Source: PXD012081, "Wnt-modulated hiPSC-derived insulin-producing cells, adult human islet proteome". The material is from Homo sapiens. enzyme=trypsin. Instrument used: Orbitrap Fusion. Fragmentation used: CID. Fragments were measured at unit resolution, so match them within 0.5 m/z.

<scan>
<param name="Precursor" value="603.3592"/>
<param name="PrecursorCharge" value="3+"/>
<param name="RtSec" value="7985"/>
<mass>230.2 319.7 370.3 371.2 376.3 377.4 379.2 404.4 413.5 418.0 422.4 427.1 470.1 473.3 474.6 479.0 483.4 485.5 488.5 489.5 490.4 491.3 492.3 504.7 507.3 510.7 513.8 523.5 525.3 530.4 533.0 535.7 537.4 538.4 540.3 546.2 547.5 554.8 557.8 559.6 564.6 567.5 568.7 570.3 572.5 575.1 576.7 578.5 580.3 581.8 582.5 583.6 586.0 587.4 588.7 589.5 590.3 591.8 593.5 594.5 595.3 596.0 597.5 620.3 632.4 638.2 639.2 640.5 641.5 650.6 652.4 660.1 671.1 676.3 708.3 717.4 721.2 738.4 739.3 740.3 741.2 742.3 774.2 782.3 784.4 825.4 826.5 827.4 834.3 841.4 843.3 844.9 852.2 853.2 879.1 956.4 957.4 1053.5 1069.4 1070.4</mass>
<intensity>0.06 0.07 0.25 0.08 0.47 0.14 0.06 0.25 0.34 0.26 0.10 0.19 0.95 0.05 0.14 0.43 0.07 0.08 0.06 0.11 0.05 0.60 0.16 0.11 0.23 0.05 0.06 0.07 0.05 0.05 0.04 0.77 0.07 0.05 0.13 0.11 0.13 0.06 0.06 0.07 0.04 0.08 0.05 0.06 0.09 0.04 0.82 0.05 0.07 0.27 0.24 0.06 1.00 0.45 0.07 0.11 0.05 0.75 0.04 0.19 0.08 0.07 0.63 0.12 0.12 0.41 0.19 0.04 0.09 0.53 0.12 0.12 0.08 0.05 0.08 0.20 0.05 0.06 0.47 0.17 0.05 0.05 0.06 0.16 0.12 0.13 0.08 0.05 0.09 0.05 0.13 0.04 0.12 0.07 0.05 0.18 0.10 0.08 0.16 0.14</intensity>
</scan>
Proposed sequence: [TMT6plex]-IVQATTLLTM[Oxidation]DK[TMT6plex], probability 99%
Mods: a TMT 6/10/11-plex tag on the N-terminus, oxidation on M10 and a TMT 6/10/11-plex tag on K12
Theoretical neutral mass: 1807.0531 Da
Precursor error: +1.5 ppm
Share of listed intensity explained: 52%
Backbone bonds with an ion: 8 of 11
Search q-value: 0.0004
From protein: Afadin (AFDN, P55196)
Protein's organism: Homo sapiens
Precursor neutral mass: 1807.056 Da
Residues whose order the peaks leave open: I1-Q3
Identified fragments:
ion	m/z
y1	376.3
y2	491.3
y3	638.2
y4	739.3
y4++	370.3
y5	852.2
y6++	483.4
b3	570.3
b4	641.5
b6	843.3
b6++	422.4
b7	956.4
b7++	479.0
b8	1069.4
b8++	535.7
b9++	586.0
b11++	717.4
y2-H2O	473.3
y5-H2O	834.3
b6-H2O++	413.5
b9-H2O++	576.7
b10-H2O++	650.6
y3-H2O or y9++	620.3
precursor-H2O+++	597.5
y1 13C	377.4
y2 13C	492.3
y3 13C	639.2
y4 13C	740.3
y5 13C	853.2
b7 13C	957.4